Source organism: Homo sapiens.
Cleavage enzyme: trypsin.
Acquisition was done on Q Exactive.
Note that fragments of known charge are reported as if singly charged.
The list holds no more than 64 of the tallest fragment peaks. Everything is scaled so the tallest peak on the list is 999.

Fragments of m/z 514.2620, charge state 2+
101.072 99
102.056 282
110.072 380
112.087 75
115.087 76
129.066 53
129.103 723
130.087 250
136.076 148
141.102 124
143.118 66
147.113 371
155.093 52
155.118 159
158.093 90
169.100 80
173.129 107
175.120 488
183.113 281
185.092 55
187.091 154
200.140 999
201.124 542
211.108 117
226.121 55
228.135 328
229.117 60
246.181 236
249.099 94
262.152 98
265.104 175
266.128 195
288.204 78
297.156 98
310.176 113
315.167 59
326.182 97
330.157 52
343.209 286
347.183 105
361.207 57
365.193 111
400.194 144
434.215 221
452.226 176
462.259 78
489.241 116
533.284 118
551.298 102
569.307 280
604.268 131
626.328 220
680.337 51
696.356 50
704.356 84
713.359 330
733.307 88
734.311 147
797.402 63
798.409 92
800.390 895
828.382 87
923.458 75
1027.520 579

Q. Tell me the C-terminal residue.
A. Arginine, written R.

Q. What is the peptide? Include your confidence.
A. NLSSGPEPAR
Estimated confidence: 99%

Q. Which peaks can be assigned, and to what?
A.
* 175.120 = y1 +R
* 343.209 = y3 +PA
* 569.307 = y5 +PE
* 626.328 = y6 +G
* 713.359 = y7 +S
* 800.390 = y8 +S
* 228.135 = b2 +NL
* 315.167 = b3 +S
* 158.093 = y1-NH3
* 326.182 = y3-NH3
* 551.298 = y5-H2O
* 211.108 = b2-NH3
* 297.156 = b3-H2O
* 200.140 = a2
* 1027.520 = prec
* 102.056 = immonium E
* 112.087 = immonium R-NH3

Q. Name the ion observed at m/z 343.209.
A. m/z 343.209: y3, the last 3 residues (PAR), charge 1+.

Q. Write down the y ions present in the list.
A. y1, y3, y5, y6, y7 and y8.

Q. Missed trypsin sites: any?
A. No missed cleavages.